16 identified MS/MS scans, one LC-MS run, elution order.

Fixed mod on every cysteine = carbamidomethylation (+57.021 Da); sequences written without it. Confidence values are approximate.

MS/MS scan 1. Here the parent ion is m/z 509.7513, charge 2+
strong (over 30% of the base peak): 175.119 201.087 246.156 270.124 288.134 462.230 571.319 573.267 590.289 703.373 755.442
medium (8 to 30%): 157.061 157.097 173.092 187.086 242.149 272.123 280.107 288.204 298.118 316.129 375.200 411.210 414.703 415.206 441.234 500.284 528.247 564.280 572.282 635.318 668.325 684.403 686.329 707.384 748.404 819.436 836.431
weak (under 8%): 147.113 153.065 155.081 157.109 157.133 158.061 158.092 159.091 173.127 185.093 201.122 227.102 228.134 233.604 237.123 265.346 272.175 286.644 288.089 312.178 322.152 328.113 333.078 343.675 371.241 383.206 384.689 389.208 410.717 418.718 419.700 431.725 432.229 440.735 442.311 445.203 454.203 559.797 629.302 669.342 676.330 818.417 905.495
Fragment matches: 175.119 [y1], 246.156 [y2], 375.200 [y3], 462.230 [y4], 590.289 [y5], 703.373 [y6], 316.129 [b2], 157.109 [y1-H2O], 158.092 [y1-NH3], 445.203 [y4-NH3], 572.282 [y5-H2O], 573.267 [y5-NH3], 286.644 [y5-H2O++], 343.675 [y6-NH3++], 298.118 [b2-H2O], 288.134 [a2], 242.149 [LQ internal], 159.091 [immonium W]
Candidate: EWLQSEAR
Match confidence: 0.99
Mods: none | Mass error: +0.1 ppm | Bonds covered: 6 of 7 | Residues whose order the peaks leave open: E1-W2
Likely interfering peptide: AEALAEIM(ox)R (2+), giving 201.087 [b2], 272.123 [b3], 322.152 [y2], 564.280 [y4], 635.318 [y5], 748.404 [y6], 819.436 [y7]

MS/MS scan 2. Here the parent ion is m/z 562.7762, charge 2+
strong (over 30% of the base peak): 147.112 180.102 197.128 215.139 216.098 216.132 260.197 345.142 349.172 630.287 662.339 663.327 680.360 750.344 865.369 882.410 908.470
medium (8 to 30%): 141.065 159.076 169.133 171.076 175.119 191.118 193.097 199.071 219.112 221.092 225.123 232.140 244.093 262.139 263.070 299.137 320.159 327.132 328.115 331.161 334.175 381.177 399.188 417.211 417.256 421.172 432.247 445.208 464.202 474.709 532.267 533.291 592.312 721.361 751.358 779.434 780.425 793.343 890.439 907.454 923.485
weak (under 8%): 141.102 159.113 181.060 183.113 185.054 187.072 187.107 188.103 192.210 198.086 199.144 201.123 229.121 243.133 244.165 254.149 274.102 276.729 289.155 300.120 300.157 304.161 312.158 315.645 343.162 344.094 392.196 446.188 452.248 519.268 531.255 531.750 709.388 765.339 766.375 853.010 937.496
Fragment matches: 262.139 [y2], 349.172 [y3], 464.202 [y4], 662.339 [y6], 882.410 [y8], 243.133 [b2], 300.157 [b3], 331.161 [y3-H2O], 446.188 [y4-H2O], 225.123 [b2-H2O], 445.208 [b4-H2O], 215.139 [a2]
Candidate: ELGYVVDSKD
Match confidence: 0.99
Mods: none | Mass error: -1.7 ppm | Bonds covered: 6 of 9 | Residues whose order the peaks leave open: E1-L2, K9-D10
Likely interfering peptide: TNEVFTGDIK (2+), giving 147.112 [y1], 216.098 [b2], 260.197 [y2], 345.142 [b3], 432.247 [y4], 533.291 [y5], 680.360 [y6], 779.434 [y7], 908.470 [y8]

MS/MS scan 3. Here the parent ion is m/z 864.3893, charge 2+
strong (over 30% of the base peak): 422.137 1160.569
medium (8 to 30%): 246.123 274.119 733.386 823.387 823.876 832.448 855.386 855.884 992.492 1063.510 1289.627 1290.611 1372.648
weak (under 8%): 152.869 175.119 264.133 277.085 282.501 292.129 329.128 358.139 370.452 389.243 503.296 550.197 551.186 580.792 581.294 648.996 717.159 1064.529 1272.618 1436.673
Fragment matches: 175.119 [y1], 389.243 [y3], 503.296 [y4], 733.386 [y6], 832.448 [y7], 992.492 [y8], 1063.510 [y9], 1160.569 [y10], 580.792 [y10++], 1289.627 [y11], 1436.673 [y12], 292.129 [b2], 1372.648 [y12-CH4SO], 274.119 [b2-H2O], 422.137 [b3-NH3], 550.197 [b4-H2O], 551.186 [b4-NH3], 264.133 [a2], 855.386 [prec-H2O++], 855.884 [prec-NH3++], 277.085 [M(ox)E internal], 329.128 [PAC internal], 581.294 [y10++ isotope]
Candidate: QYM(ox)EPACVTENTLR
Match confidence: 0.99
Mods: oxidation on M3 | Mass error: -0.8 ppm | Bonds covered: 10 of 13 | Residues whose order the peaks leave open: Q1-Y2, T9-E10, T12-L13

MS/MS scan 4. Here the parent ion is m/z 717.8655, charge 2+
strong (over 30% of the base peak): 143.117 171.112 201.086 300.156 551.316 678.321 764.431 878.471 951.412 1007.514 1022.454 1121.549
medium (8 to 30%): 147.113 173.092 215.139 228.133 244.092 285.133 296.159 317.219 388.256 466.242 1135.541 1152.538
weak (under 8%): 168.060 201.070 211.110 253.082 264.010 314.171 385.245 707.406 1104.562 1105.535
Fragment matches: 147.113 [y1], 317.219 [y3], 388.256 [y4], 551.316 [y5], 707.406 [y7], 764.431 [y8], 878.471 [y9], 1007.514 [y10], 1121.549 [y11], 201.086 [b2], 314.171 [b3], 296.159 [b3-H2O], 173.092 [a2], 143.117 [GL-CO internal], 171.112 [GL internal], 228.133 [IN internal], 244.092 [NE internal]
Candidate: AEINENGGVYAGLK
Match confidence: 0.99
Mods: none | Mass error: +1.0 ppm | Bonds covered: 10 of 13 | Residues whose order the peaks leave open: A1-E2, G8-V9, G12-L13

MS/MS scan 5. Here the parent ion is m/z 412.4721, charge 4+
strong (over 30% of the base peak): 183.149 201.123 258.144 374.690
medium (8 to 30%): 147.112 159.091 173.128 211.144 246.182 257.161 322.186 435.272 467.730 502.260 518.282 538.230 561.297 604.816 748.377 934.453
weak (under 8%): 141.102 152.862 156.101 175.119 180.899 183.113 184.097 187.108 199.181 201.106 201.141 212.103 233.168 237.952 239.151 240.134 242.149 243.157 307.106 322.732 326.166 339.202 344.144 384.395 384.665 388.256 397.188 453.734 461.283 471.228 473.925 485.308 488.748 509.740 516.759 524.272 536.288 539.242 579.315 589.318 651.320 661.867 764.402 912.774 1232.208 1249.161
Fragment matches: 147.112 [y1], 388.256 [y3], 485.308 [y4], 243.157 [y4++], 536.288 [y8++], 604.816 [y9++], 326.166 [b3], 488.748 [b8++], 257.161 [y2-H2O], 258.144 [y2-NH3], 201.123 [a2], 339.202 [PIQ internal], 748.377 [PIHRED internal], 159.091 [immonium W]
Candidate: DLPIHREDWPIQK
Match confidence: 0.99
Mods: none | Mass error: +1.0 ppm | Bonds covered: 7 of 12 | Residues whose order the peaks leave open: D1-P3, R6-D8, I11-Q12

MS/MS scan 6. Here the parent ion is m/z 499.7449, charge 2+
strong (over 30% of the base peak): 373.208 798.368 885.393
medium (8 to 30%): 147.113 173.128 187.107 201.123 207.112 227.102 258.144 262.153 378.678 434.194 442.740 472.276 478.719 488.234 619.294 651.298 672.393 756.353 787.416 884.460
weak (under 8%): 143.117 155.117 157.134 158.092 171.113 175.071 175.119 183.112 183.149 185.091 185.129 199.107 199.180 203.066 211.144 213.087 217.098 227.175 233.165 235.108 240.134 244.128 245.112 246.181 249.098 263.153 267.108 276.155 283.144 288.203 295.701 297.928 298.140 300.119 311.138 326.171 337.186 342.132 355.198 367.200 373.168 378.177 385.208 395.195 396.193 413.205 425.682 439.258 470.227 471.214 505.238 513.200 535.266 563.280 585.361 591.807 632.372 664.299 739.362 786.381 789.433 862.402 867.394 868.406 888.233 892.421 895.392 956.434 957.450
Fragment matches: 147.113 [y1], 276.155 [y2], 373.208 [y3], 488.234 [y4], 651.298 [y5], 798.368 [y6], 885.393 [y7], 201.123 [b2], 258.144 [y2-H2O], 355.198 [y3-H2O], 470.227 [y4-H2O], 867.394 [y7-H2O], 434.194 [y7-H2O++], 183.112 [b2-H2O], 173.128 [a2], 185.091 [DP-CO internal], 199.107 [PE-CO internal], 207.112 [SF-CO internal], 213.087 [DP internal], 217.098 [SF-H2O internal], 227.102 [PE internal], 235.108 [SF internal], 283.144 [FY-CO internal], 311.138 [FY internal], 342.132 [DPE internal], 513.200 [SFYD internal]
Candidate: LSFYDPEK
Match confidence: 0.99
Mods: none | Mass error: -0.4 ppm | Bonds covered: 7 of 7 | Residues whose order the peaks leave open: none

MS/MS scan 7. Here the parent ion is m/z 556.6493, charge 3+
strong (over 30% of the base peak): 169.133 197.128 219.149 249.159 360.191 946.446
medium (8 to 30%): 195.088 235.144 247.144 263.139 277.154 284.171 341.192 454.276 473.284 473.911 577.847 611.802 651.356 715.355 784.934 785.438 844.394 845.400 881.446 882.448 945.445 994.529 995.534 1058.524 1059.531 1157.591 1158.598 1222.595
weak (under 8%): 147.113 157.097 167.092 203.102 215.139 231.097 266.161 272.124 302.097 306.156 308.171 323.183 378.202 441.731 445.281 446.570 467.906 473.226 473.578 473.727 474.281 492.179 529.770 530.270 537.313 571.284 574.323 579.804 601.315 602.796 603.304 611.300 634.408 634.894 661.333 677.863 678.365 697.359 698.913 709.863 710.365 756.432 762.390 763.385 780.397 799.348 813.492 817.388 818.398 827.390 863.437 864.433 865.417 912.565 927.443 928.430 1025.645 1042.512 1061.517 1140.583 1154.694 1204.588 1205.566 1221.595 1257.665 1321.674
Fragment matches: 147.113 [y1], 912.565 [y8], 1025.645 [y9], 1154.694 [y10], 577.847 [y10++], 698.913 [y12++], 756.432 [y13++], 784.934 [y14++], 157.097 [b2], 272.124 [b3], 785.438 [y14++ isotope]
Candidate: VGDEIEIIGIRPTQK
Match confidence: 0.90
Mods: none | Mass error: +0.4 ppm | Bonds covered: 7 of 14 | Residues whose order the peaks leave open: E4-I5, I8-Q14
Likely interfering peptide: FVPVYITENM(ox)IGHK (3+), giving 247.144 [b2], 284.171 [y2], 341.192 [y3], 454.276 [y4], 601.315 [y5], 715.355 [y6], 844.394 [y7], 945.445 [y8], 1058.524 [y9], 1221.595 [y10]

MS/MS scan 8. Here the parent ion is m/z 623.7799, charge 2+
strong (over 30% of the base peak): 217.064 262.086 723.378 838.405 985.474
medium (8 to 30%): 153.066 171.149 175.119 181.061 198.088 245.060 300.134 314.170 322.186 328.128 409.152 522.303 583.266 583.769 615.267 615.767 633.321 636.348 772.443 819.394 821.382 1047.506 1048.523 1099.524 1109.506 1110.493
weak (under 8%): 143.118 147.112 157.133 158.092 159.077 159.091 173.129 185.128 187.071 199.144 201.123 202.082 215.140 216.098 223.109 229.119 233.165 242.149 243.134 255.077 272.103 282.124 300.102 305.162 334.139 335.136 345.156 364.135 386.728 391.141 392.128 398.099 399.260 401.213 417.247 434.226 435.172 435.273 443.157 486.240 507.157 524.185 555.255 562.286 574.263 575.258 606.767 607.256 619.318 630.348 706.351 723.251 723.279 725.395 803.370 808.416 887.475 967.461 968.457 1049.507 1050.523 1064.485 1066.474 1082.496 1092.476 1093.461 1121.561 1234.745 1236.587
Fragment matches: 175.119 [y1], 322.186 [y2], 435.273 [y3], 522.303 [y4], 636.348 [y5], 723.378 [y6], 838.405 [y7], 985.474 [y8], 1099.524 [y9], 262.086 [b2], 409.152 [b3], 524.185 [b4], 158.092 [y1-NH3], 305.162 [y2-NH3], 619.318 [y5-NH3], 706.351 [y6-NH3], 821.382 [y7-NH3], 967.461 [y8-H2O], 968.457 [y8-NH3], 1082.496 [y9-NH3], 198.088 [b2-CH4SO], 245.060 [b2-NH3], 345.156 [b3-CH4SO], 391.141 [b3-H2O], 392.128 [b3-NH3], 507.157 [b4-NH3], 615.267 [prec-NH3++], 173.129 [SL-CO internal], 201.123 [SL internal], 202.082 [SN internal], 615.767 [prec-NH3++ isotope]
Candidate: M(ox)NFDSNSLFR
Match confidence: 0.99
Mods: oxidation on M1 | Mass error: +0.3 ppm | Bonds covered: 9 of 9 | Residues whose order the peaks leave open: none
Likely interfering peptide: VVDIWAQTADK (2+), giving 147.112 [y1], 199.144 [b2], 314.170 [b3], 434.226 [y4], 562.286 [y5], 633.321 [y6], 819.394 [y7], 1047.506 [y9]

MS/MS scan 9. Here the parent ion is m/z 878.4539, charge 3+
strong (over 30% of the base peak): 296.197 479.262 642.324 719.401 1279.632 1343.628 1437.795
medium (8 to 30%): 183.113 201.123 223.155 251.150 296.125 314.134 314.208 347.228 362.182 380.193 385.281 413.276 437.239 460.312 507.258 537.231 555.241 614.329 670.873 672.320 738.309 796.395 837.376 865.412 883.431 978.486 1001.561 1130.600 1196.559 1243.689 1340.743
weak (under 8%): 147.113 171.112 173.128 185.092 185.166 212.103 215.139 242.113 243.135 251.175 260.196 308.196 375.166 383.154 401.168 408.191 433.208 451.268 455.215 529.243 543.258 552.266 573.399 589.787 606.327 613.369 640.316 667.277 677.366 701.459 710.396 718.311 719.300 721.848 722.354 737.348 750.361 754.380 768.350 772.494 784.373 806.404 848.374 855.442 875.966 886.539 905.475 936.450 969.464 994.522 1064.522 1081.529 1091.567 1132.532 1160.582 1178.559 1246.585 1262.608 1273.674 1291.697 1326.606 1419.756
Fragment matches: 147.113 [y1], 260.196 [y2], 347.228 [y3], 460.312 [y4], 573.399 [y5], 701.459 [y6], 772.494 [y7], 886.539 [y8], 1001.561 [y9], 1130.600 [y10], 1243.689 [y11], 1340.743 [y12], 670.873 [y12++], 1437.795 [y13], 719.401 [y13++], 875.966 [y16++], 251.150 [b2], 380.193 [b3], 479.262 [b4], 642.324 [b5], 796.395 [b7], 883.431 [b8], 1081.529 [b10], 1196.559 [b11], 710.396 [y13-H2O++], 362.182 [b3-H2O], 865.412 [b8-H2O], 223.155 [a2], 451.268 [a4], 614.329 [a5], 185.092 [SP internal], 215.139 [IE-CO internal], 242.113 [PGS internal], 243.135 [IE internal], 296.125 [PTD-H2O internal], 308.196 [PPL internal], 314.134 [PTD internal], 401.168 [SPTD internal], 437.239 [PPLE internal], 455.215 [PLED internal], 552.266 [PPLED internal], 555.241 [PGSPTD internal]
Candidate: HIEVYPGSPTDPPLEDNAQILSIK
Match confidence: 0.99
Mods: none | Mass error: +0.5 ppm | Bonds covered: 20 of 23 | Residues whose order the peaks leave open: H1-I2, P6-G7, P9-T10
Likely interfering peptide: VTLVPNYYEAVVNM(ox)K (2+), giving 201.123 [b2], 314.208 [b3], 408.191 [y3], 413.276 [b4], 507.258 [y4], 606.327 [y5], 677.366 [y6], 806.404 [y7], 969.464 [y8], 1132.532 [y9], 1246.585 [y10], 1343.628 [y11]

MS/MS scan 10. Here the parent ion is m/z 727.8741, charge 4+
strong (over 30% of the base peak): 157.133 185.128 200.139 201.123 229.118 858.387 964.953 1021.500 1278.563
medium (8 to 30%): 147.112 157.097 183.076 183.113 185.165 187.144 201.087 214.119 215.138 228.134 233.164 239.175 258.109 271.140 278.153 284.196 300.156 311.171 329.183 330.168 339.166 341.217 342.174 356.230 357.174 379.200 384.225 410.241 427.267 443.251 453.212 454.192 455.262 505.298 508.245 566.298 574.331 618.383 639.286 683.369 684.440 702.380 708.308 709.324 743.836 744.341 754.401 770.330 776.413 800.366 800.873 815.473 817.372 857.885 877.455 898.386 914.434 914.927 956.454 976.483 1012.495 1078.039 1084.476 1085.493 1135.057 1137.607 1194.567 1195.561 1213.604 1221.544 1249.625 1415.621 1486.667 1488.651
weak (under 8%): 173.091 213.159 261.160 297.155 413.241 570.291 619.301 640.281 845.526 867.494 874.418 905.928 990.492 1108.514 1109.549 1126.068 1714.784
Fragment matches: 147.112 [y1], 278.153 [y2], 379.200 [y3], 508.245 [y4], 639.286 [y5], 770.330 [y6], 898.386 [y7], 1084.476 [y9], 1221.544 [y10], 1278.563 [y11], 1415.621 [y12], 708.308 [y12++], 1486.667 [y13], 743.836 [y13++], 800.366 [y14++], 1714.784 [y15], 857.885 [y15++], 914.434 [y16++], 964.953 [y17++], 1021.500 [y18++], 1078.039 [y19++], 1135.057 [y20++], 185.128 [b2], 284.196 [b3], 413.241 [b4], 754.401 [b8], 867.494 [b9], 905.928 [y16-NH3++], 956.454 [y17-NH3++], 1012.495 [y18-H2O++], 1126.068 [y20-H2O++], 157.133 [a2], 157.097 [GV internal], 173.091 [EA-CO internal], 183.076 [EA-H2O internal], 185.165 [LV-CO internal], 187.144 [IT-CO internal], 200.139 [NI-CO internal], 201.087 [EA internal], 201.123 [VE-CO internal], 213.159 [LV internal], 214.119 [VN internal], 215.138 [IT internal], 228.134 [NI internal], 229.118 [VE internal], 258.109 [EAG internal], 271.140 [GVN internal], 300.156 [VEA internal], 330.168 [TID internal], 341.217 [NII internal], 357.174 [VEAG internal], 384.225 [GVNI internal], 443.251 [ITID internal], 744.341 [y13++ isotope], 800.873 [y14++ isotope], 858.387 [y15++ isotope]
Candidate: ALVEAGVNIITIDIAHGHSVQMMETMK
Match confidence: 0.99
Mods: none | Mass error: +0.6 ppm | Bonds covered: 22 of 26 | Residues whose order the peaks leave open: A1-L2, A5-V7, S19-V20

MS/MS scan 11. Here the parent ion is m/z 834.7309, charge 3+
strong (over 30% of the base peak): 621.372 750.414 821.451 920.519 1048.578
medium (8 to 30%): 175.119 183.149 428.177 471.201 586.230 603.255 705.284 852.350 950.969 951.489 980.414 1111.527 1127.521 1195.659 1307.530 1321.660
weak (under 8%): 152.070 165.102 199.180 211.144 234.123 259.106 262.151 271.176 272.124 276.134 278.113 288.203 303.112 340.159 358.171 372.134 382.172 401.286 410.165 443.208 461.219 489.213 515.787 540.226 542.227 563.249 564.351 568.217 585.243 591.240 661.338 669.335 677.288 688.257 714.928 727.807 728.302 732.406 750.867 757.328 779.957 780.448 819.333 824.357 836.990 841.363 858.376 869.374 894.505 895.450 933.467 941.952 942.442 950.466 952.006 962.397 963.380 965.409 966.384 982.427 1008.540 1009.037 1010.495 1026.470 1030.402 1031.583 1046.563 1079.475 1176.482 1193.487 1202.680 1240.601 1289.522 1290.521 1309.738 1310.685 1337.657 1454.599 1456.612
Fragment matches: 175.119 [y1], 288.203 [y2], 401.286 [y3], 564.351 [y4], 621.372 [y5], 750.414 [y6], 821.451 [y7], 920.519 [y8], 1048.578 [y9], 950.466 [y17++], 303.112 [b4], 489.213 [b6], 603.255 [b7], 757.328 [b9], 858.376 [b10], 1193.487 [b13], 1307.530 [b14], 1454.599 [b15], 271.176 [y2-NH3], 732.406 [y6-H2O], 515.787 [y9-H2O++], 941.952 [y17-NH3++], 372.134 [b5-H2O], 471.201 [b6-H2O], 585.243 [b7-H2O], 586.230 [b7-NH3], 1289.522 [b14-H2O], 461.219 [a6], 259.106 [GGGS internal], 276.134 [FQ internal], 278.113 [YN internal], 358.171 [GSVN internal], 428.177 [PGTGD internal], 591.240 [PGTGDY internal], 950.969 [y17++ isotope], 1290.521 [b14-H2O isotope]
Candidate: MGGGSVNPGTGDYNFQVAEGYIIR
Match confidence: 0.99
Mods: none | Mass error: +2.5 ppm | Bonds covered: 16 of 23 | Residues whose order the peaks leave open: M1-G4, S5-V6, P8-G9, G11-Y13

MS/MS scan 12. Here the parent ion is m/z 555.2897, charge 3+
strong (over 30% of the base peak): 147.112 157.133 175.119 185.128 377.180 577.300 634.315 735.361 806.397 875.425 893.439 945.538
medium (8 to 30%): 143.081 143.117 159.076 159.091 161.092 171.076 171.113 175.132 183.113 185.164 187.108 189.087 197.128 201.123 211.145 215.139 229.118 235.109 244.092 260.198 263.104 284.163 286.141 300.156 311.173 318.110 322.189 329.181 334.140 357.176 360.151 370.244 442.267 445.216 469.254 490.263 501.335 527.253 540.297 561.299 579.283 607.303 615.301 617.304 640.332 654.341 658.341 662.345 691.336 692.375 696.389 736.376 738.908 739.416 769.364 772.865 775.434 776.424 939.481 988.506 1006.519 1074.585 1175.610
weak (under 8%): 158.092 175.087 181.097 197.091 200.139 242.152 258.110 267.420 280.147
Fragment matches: 175.119 [y1], 377.180 [y3], 490.263 [y4], 577.300 [y5], 634.315 [y6], 735.361 [y7], 806.397 [y8], 893.439 [y9], 1006.519 [y10], 189.087 [b2], 658.341 [b7], 158.092 [y1-NH3], 360.151 [y3-NH3], 280.147 [y5-H2O++], 875.425 [y9-H2O], 988.506 [y10-H2O], 171.076 [b2-H2O], 284.163 [b3-H2O], 527.253 [b6-H2O], 640.332 [b7-H2O], 161.092 [a2], 143.117 [GL-CO internal], 157.133 [LA-CO internal], 159.076 [SA internal], 171.113 [GL internal], 183.113 [LS-H2O internal], 185.128 [LA internal], 197.128 [TL-H2O internal], 201.123 [LS internal], 215.139 [TL internal], 244.092 [ADG internal], 286.141 [DGL internal], 300.156 [LAD internal], 357.176 [LADG internal]
Candidate: STLADGLLSATGSLSDR
Match confidence: 0.99
Mods: none | Mass error: +2.9 ppm | Bonds covered: 10 of 16 | Residues whose order the peaks leave open: S1-T2, L3-L7, S15-D16

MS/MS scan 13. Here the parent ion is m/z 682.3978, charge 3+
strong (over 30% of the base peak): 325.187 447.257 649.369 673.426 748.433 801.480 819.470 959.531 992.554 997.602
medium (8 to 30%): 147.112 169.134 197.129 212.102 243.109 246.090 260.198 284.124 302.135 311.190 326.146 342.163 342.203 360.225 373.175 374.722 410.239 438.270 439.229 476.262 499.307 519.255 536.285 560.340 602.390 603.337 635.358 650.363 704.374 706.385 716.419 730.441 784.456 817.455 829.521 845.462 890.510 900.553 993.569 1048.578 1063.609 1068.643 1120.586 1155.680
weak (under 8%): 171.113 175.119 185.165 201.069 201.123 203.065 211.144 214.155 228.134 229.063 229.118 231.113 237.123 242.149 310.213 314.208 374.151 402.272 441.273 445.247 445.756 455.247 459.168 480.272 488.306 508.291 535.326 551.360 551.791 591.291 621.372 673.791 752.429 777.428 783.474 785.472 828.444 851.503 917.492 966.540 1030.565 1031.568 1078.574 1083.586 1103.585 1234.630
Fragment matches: 147.112 [y1], 360.225 [y4], 447.257 [y5], 560.340 [y6], 673.426 [y7], 801.480 [y8], 900.553 [y9], 997.602 [y10], 499.307 [y10++], 1068.643 [y11], 1155.680 [y12], 966.540 [y21++], 211.144 [b2], 325.187 [b4], 439.229 [b5], 536.285 [b6], 649.369 [b7], 748.433 [b8], 819.470 [b9], 890.510 [b10], 1048.578 [b12], 783.474 [y8-H2O], 784.456 [y8-NH3], 519.255 [b6-NH3], 959.531 [b11-H2O], 1030.565 [b12-H2O], 1031.568 [b12-NH3], 508.291 [a6], 621.372 [a7], 169.134 [PV-CO internal], 171.113 [VA internal], 197.129 [PV internal], 201.123 [IS internal], 212.102 [NP internal], 214.155 [QL-CO internal], 228.134 [VQ internal], 242.149 [QL internal], 310.213 [PIV internal], 314.208 [LIS internal], 326.146 [PGGN internal], 438.270 [PVQL internal]
Candidate: IPGGNPIVAASAPVQLISGGVK
Match confidence: 0.99
Mods: none | Mass error: +1.7 ppm | Bonds covered: 18 of 21 | Residues whose order the peaks leave open: G19-V21
Likely interfering peptide: GVQNFILDGFPR (2+), giving 175.119 [y1], 476.262 [y4], 591.291 [y5], 704.374 [y6], 817.455 [y7], 1078.574 [y9]

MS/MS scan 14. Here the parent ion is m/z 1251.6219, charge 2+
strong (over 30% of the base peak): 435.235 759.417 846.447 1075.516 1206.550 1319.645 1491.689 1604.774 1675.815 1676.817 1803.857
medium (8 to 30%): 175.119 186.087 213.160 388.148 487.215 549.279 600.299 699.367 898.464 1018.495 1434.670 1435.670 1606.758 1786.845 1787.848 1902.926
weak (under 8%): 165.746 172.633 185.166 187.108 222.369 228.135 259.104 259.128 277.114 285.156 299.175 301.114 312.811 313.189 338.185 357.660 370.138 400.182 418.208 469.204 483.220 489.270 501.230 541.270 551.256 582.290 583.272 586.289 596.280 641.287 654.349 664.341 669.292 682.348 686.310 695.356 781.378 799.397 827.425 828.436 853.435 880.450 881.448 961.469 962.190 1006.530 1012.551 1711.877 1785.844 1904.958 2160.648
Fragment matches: 175.119 [y1], 338.185 [y2], 435.235 [y3], 549.279 [y4], 759.417 [y6], 846.447 [y7], 961.469 [y8], 1018.495 [y9], 1075.516 [y10], 1206.550 [y11], 1319.645 [y12], 1434.670 [y13], 1491.689 [y14], 1604.774 [y15], 1675.815 [y16], 1803.857 [y17], 1902.926 [y18], 213.160 [b2], 600.299 [b6], 699.367 [b7], 827.425 [b8], 898.464 [b9], 418.208 [y3-NH3], 828.436 [y7-H2O], 1785.844 [y17-H2O], 1786.845 [y17-NH3], 582.290 [b6-H2O], 583.272 [b6-NH3], 880.450 [b9-H2O], 185.166 [a2], 186.087 [GQ internal], 187.108 [VS internal], 228.135 [QV internal], 285.156 [GQV internal], 301.114 [DGQ internal], 313.189 [QAL internal], 388.148 [SDGQ internal], 400.182 [DGQV internal], 881.448 [b9-H2O isotope], 1435.670 [y13 isotope], 1676.817 [y16 isotope], 1787.848 [y17-NH3 isotope]
Candidate: IVSDGQVQALGDLMGGDSPLNPYR
Match confidence: 0.99
Mods: none | Mass error: +2.9 ppm | Bonds covered: 18 of 23 | Residues whose order the peaks leave open: I1-V2, S3-Q6, P19-L20

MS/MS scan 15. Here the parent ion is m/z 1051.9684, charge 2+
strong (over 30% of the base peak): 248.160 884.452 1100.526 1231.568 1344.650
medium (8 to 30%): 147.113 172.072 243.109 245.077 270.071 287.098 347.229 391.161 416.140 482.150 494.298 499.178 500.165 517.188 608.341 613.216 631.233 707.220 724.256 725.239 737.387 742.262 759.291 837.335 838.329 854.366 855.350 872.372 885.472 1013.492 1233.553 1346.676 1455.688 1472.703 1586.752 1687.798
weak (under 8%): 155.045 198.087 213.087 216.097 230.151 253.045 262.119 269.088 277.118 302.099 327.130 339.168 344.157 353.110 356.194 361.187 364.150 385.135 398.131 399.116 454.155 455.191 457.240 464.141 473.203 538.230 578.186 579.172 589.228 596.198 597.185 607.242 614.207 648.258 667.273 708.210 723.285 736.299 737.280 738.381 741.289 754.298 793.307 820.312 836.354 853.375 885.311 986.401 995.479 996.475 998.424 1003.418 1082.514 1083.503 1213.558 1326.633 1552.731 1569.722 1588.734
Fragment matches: 147.113 [y1], 248.160 [y2], 347.229 [y3], 494.298 [y4], 608.341 [y5], 737.387 [y6], 884.452 [y7], 1013.492 [y8], 1100.526 [y9], 1231.568 [y10], 1344.650 [y11], 1472.703 [y12], 1586.752 [y13], 1687.798 [y14], 172.072 [b2], 287.098 [b3], 416.140 [b4], 517.188 [b5], 631.233 [b6], 759.291 [b7], 872.372 [b8], 1003.418 [b9], 230.151 [y2-H2O], 995.479 [y8-H2O], 996.475 [y8-NH3], 1082.514 [y9-H2O], 1083.503 [y9-NH3], 1213.558 [y10-H2O], 1326.633 [y11-H2O], 1455.688 [y12-NH3], 1569.722 [y13-NH3], 155.045 [b2-NH3], 269.088 [b3-H2O], 270.071 [b3-NH3], 398.131 [b4-H2O], 399.116 [b4-NH3], 499.178 [b5-H2O], 500.165 [b5-NH3], 613.216 [b6-H2O], 614.207 [b6-NH3], 742.262 [b7-NH3], 854.366 [b8-H2O], 855.350 [b8-NH3], 198.087 [TN-H2O internal], 216.097 [TN internal], 243.109 [NQ internal], 245.077 [DE internal], 262.119 [NF internal], 277.118 [EF internal], 302.099 [GDE internal], 344.157 [TNQ internal], 356.194 [NQL internal], 361.187 [NFV internal], 364.150 [SEF internal], 391.161 [FEN internal], 457.240 [TNQL internal], 538.230 [FENF internal]
Candidate: NGDETNQLMSEFENFVTK
Match confidence: 0.99
Mods: none | Mass error: -1.9 ppm | Bonds covered: 16 of 17 | Residues whose order the peaks leave open: N1-G2

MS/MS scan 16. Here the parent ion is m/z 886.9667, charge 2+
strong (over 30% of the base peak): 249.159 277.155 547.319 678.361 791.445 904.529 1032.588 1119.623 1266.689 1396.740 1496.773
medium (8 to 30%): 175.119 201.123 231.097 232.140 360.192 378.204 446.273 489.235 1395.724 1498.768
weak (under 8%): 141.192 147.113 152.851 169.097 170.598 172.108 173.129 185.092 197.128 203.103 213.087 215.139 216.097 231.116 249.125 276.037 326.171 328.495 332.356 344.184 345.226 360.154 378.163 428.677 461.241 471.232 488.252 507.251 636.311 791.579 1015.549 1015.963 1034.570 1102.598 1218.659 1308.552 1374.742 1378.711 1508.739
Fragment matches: 175.119 [y1], 232.140 [y2], 345.226 [y3], 446.273 [y4], 547.319 [y5], 678.361 [y6], 791.445 [y7], 904.529 [y8], 1032.588 [y9], 1119.623 [y10], 1266.689 [y11], 1395.724 [y12], 1496.773 [y13], 277.155 [b2], 378.204 [b3], 507.251 [b4], 1015.549 [y9-NH3], 1102.598 [y10-NH3], 1378.711 [y12-NH3], 360.192 [b3-H2O], 489.235 [b4-H2O], 636.311 [b5-H2O], 249.159 [a2], 185.092 [TT-H2O internal], 197.128 [LT-H2O internal], 203.103 [TT internal], 213.087 [TE-H2O internal], 215.139 [LT internal], 216.097 [SQ internal], 231.097 [TE internal], 326.171 [LTE-H2O internal], 344.184 [LTE internal], 1396.740 [y12 isotope]
Candidate: YLTEFSQILMTTLGR
Match confidence: 0.99
Mods: none | Mass error: +0.6 ppm | Bonds covered: 13 of 14 | Residues whose order the peaks leave open: Y1-L2

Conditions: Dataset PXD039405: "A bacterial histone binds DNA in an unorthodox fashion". Proteins were proteolysed with trypsin. Fragmentation = HCD.